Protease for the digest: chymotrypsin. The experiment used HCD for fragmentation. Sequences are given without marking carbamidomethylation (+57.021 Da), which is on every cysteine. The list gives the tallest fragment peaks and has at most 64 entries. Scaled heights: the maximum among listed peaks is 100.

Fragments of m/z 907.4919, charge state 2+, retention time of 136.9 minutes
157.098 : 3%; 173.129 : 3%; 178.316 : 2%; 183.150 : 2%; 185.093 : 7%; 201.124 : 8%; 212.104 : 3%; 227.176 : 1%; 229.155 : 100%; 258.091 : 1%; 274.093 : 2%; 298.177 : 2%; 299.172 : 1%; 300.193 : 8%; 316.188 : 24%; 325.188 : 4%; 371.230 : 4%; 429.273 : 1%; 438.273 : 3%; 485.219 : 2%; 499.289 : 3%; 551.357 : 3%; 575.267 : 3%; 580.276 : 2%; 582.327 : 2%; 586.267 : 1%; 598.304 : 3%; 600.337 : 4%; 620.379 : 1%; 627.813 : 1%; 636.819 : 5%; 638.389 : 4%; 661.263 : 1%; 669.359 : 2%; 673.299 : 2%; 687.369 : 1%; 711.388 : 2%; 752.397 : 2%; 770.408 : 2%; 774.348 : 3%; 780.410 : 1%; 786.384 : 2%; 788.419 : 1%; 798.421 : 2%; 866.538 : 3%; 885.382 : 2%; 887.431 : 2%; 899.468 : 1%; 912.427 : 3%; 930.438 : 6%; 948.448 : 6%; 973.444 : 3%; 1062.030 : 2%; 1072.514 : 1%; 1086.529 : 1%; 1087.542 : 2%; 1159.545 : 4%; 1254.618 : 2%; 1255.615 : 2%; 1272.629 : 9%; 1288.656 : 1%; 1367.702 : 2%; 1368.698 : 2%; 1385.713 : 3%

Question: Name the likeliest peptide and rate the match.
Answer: SLVAQTSTCPNLILSPL - secure

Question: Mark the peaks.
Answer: 157.098 -> int SP-CO, 173.129 -> a(2)+, 185.093 -> int SP, 201.124 -> b(2)+, 212.104 -> int PN, 227.176 -> int LI, 229.155 -> y(2)+, 258.091 -> int CP, 298.177 -> y(3)-H2O+, 299.172 -> int VAQ, 300.193 -> b(3)+, 316.188 -> y(3)+, 325.188 -> int PNL, 371.230 -> b(4)+, 429.273 -> y(4)+, 438.273 -> int PNLI, 485.219 -> int CPNL, 499.289 -> b(5)+, 551.357 -> int PNLIL, 582.327 -> b(6)-H2O+, 600.337 -> b(6)+, 638.389 -> int PNLILS, 669.359 -> b(7)-H2O+, 687.369 -> b(7)+, 770.408 -> b(8)-H2O+, 788.419 -> b(8)+, 866.538 -> y(8)+, 930.438 -> b(9)-H2O+, 948.448 -> b(9)+, 1159.545 -> b(11)+, 1254.618 -> b(12)-H2O+, 1255.615 -> b(12)-H2O+ M+1, 1272.629 -> b(12)+, 1367.702 -> b(13)-H2O+, 1368.698 -> b(13)-NH3+, 1385.713 -> b(13)+